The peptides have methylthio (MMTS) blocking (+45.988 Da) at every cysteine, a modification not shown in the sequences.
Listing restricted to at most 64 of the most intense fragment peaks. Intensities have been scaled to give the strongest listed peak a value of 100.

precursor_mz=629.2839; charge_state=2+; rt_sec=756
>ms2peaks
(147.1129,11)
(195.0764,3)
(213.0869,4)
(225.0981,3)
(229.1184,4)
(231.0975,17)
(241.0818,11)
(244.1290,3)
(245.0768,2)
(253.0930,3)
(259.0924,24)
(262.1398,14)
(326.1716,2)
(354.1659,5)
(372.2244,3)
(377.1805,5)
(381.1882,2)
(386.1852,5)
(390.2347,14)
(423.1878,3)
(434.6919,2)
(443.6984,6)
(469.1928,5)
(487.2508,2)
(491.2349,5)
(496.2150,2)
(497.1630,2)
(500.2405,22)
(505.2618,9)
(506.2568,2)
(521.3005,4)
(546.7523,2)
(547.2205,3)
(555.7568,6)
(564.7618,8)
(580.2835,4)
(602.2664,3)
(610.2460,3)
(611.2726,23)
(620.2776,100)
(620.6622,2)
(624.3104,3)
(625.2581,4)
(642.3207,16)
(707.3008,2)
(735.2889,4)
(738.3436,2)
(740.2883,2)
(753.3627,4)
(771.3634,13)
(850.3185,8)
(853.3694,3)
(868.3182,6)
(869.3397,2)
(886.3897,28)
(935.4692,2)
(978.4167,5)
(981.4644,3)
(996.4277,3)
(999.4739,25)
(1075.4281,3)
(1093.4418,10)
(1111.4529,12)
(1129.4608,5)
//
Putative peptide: EELDEHDKDK
Probability correct: 99%
Close rivals: nothing close
Molecular formula: C51H80N14O23
Matched intensity: 83%
Cleavages seen: 9 of 9
Protein's organism: Mus musculus
Peak assignments: y1 at 147.1129; int(HD-CO) at 225.0981; int(LD) at 229.1184; a2 at 231.0975; b2-H2O at 241.0818; y2-H2O at 244.1290; int(DE) at 245.0768; int(HD) at 253.0930; b2 at 259.0924; y2 at 262.1398; b3-H2O at 354.1659; y3-H2O at 372.2244; y6-H2O(2+) at 377.1805; int(HDK) at 381.1882; y6(2+) at 386.1852; y3 at 390.2347; y7-H2O(2+) at 434.6919; y7(2+) at 443.6984; b4-H2O at 469.1928; y4-H2O at 487.2508; y8-H2O(2+) at 491.2349; int(HDKD) at 496.2150; int(DEHD) at 497.1630; y8(2+) at 500.2405; y4 at 505.2618; b9-H2O(2+) at 547.2205; y9-H2O(2+) at 555.7568; y9(2+) at 564.7618; precursor-H2O(2+) at 620.2776; y5-H2O at 624.3104; y5 at 642.3207; b6-H2O at 735.2889; y6 at 771.3634; b7-H2O at 850.3185; y7 at 886.3897; b8-H2O at 978.4167; y8-H2O at 981.4644; b8 at 996.4277; y8 at 999.4739; b9-H2O at 1093.4418; b9 at 1111.4529

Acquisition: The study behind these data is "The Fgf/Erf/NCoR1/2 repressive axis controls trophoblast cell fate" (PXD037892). organism=Mus musculus. Sample conditions: strain: TSGFP trophoblast stem cell line; material: trophoblast stem cells; genotype: Tbl1x-3xFlag overexpression; treatment: PD0325901; dose: 3 µM; extract: anti-FLAG co-immunoprecipitation of nuclear extract, on-bead digest; method: Orbitrap Fusion Lumos. The proteins were cleaved with trypsin. Frag. method: HCD.